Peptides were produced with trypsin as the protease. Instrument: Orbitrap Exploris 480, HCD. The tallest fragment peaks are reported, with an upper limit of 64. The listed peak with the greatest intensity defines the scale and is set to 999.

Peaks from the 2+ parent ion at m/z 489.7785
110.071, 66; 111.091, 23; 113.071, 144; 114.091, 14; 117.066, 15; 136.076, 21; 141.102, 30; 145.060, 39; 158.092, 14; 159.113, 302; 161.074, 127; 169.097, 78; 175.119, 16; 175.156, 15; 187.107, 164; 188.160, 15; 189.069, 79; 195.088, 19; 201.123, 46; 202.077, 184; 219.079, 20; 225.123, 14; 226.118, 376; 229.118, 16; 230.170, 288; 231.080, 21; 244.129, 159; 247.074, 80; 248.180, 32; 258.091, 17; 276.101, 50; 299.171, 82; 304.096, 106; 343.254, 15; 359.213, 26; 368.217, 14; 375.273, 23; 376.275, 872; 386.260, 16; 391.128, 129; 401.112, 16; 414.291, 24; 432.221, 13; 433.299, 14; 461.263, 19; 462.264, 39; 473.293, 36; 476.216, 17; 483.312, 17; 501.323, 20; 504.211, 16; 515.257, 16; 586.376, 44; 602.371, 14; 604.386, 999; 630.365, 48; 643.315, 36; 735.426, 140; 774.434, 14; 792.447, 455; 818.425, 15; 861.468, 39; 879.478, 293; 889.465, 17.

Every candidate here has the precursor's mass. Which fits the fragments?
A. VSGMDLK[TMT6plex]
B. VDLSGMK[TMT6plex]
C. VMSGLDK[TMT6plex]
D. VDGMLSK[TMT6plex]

A
b and y ions with a match: 8 for A, 2 for B, 3 for C and 2 for D.

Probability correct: 95%
Peak assignments:
  604.386 y3
  376.275 y1
  792.447 y5
  226.118 b3-H2O
  159.113 a2
  879.478 y6
  230.170 intact tag
  187.107 b2
  244.129 b3
  735.426 y4
  391.128 int. SGMD
  161.074 int. GM-CO
  304.096 int. GMD
  247.074 int. MD
  189.069 int. GM
  169.097 b2-H2O
  276.101 int. SGM
  201.123 int. DL-CO
  586.376 y3-H2O
  145.060 int. SG
  861.468 y6-H2O
  359.213 y4-H2O 2+
  219.079 int. MD-CO
  258.091 int. SGM-H2O
  229.118 int. DL
  117.066 int. SG-CO
  368.217 y4 2+
  774.434 y5-H2O